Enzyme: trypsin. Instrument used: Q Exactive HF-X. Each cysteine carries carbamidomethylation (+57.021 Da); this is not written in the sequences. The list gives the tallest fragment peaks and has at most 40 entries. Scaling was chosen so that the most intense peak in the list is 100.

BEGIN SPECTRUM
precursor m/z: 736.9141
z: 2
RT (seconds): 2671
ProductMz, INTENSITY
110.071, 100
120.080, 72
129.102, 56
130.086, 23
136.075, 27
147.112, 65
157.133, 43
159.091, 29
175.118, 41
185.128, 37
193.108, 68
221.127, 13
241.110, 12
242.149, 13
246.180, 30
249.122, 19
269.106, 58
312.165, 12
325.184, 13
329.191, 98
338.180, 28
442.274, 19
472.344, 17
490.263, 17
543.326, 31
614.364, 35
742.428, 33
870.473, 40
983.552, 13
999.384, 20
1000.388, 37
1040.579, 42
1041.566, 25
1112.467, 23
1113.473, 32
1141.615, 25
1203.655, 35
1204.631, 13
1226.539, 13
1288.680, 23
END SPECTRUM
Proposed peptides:
* AIFTGLQQATLPGR: 99%
Mods: none; Elemental formula: C66H109N19O19; Monoisotopic mass: 1471.8147 Da; Explained intensity: 46%; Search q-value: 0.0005; Measured neutral mass: 1471.814 Da; Order not fixed by the main ion series: A1-I2, P12-G13
Fragment matches: y3 at 329.191; F immonium at 120.080; a2 at 157.133; y10 at 1040.579; y1 at 175.118; y8 at 870.473; b2 at 185.128; y6 at 614.364; y7 at 742.428; y5 at 543.326; y11 at 1141.615; y12 at 1288.680; internal-FT at 249.122; y4 at 442.274; b5 at 490.263; internal-LQ at 242.149; internal-FT-CO at 221.127; y9 at 983.552; y3-NH3 at 312.165